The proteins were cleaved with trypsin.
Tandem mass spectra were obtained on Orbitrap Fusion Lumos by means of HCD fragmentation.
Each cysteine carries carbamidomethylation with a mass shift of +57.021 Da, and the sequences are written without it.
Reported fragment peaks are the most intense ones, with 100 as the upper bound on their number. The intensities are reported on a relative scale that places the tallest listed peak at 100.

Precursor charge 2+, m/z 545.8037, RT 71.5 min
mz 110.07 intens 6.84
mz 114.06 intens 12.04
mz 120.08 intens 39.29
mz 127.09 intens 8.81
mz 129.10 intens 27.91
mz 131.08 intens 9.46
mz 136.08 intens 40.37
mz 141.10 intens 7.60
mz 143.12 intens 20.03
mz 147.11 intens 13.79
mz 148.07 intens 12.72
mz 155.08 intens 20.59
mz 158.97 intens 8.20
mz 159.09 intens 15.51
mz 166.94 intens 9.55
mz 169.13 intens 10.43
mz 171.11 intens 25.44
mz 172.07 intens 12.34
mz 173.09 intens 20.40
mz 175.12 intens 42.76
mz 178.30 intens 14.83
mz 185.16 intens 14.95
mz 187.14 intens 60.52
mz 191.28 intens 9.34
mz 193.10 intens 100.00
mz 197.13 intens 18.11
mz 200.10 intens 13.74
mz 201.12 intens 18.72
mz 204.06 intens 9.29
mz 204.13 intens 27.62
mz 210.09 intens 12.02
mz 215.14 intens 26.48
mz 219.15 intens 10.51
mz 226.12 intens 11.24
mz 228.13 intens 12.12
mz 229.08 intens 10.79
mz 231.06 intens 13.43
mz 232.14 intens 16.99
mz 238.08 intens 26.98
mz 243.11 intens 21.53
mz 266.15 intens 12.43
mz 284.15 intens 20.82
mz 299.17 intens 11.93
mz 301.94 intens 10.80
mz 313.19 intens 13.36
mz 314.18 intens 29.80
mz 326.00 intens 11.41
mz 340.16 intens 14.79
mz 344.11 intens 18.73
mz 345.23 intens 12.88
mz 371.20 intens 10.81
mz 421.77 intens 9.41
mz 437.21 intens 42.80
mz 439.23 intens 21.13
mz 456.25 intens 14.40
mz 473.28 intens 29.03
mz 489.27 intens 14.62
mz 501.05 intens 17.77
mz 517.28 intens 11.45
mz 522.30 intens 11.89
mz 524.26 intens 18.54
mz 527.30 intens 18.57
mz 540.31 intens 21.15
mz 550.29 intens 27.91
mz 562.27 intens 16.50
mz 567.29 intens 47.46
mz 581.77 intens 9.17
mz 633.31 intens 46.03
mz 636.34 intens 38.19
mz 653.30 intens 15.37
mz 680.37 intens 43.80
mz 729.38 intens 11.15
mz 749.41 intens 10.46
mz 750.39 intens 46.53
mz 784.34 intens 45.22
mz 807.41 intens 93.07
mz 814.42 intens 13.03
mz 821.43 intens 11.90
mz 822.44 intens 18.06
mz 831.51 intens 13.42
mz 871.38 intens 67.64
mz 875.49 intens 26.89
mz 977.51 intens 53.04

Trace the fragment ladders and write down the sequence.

Since the precursor at m/z 545.8037 has charge 2+, its neutral mass is 1089.593 Da.

The y-ion series, read from the C-terminus, with a start of 19.018 (water plus a proton):
y1 175.12: +156.10 = R
y2 232.14: +57.02 = G
y3 345.23: +113.09 = L/I
y4 473.28: +128.05 = Q
y5 636.34: +163.06 = Y
y6 750.39: +114.05 = N
y7 807.41: +57.02 = G
y9 977.51: +170.10 = a gap that could be A + V, or G + L/I
Remainder from the last y ion to MH+: 113.09 = L/I

From these steps alone: L<gap 170.10>GNYQLGR. L stands for leucine or isoleucine, which have the same mass.

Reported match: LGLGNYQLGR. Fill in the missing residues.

GL weighs 170.106, for the gap of 170.10.
The whole peptide comes to 1089.593 Da, against 1089.593 measured.

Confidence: 99%
Fragment assignments: imm(Y) (136.08); a2+ (143.12); b2+ (171.11); y1+ (175.12); internal GLG (228.13); y2+ (232.14); internal QLG (299.17); y3+ (345.23); y4-NH3+ (456.25); y4+ (473.28); y5+ (636.34); y6+ (750.39); y7+ (807.41); y9+ (977.51)